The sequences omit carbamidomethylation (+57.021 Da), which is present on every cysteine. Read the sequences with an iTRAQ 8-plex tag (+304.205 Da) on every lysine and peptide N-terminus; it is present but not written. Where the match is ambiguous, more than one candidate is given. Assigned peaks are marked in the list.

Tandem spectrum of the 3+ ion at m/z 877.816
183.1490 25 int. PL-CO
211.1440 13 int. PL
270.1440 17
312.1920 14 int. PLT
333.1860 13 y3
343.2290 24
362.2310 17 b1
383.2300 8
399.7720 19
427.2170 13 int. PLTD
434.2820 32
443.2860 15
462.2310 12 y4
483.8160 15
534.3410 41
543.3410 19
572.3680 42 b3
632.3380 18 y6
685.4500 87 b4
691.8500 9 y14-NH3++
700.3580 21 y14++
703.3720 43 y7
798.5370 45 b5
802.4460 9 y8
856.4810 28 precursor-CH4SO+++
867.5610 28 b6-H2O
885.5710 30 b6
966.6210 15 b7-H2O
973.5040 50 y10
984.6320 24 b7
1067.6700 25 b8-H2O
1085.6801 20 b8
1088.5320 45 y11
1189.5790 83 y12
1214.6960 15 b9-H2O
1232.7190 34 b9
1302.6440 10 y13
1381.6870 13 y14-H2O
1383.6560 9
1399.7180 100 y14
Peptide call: GPLILSVTM[Oxidation]PLTDGNVAAVESAR (confidence 99%)
Modifications: oxidation on M9
Molecular formula: C107[13C]7H195N30[15N]O37S
Calculated mass: 2630.4256 Da
Backbone bonds with an ion: 17 of 22
From protein: Uncharacterized protein (PTTT1_LOCUS49357, A0A8J9XCC0)
Position in protein: 228-250
Measured neutral mass: 2630.426 Da

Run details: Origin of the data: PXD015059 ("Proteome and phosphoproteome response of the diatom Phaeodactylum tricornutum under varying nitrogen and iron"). Organism(s): Phaeodactylum tricornutum. Experimental condition: material: cells. Peptides were generated by digestion with trypsin. Analysis was carried out on LTQ Orbitrap Velos.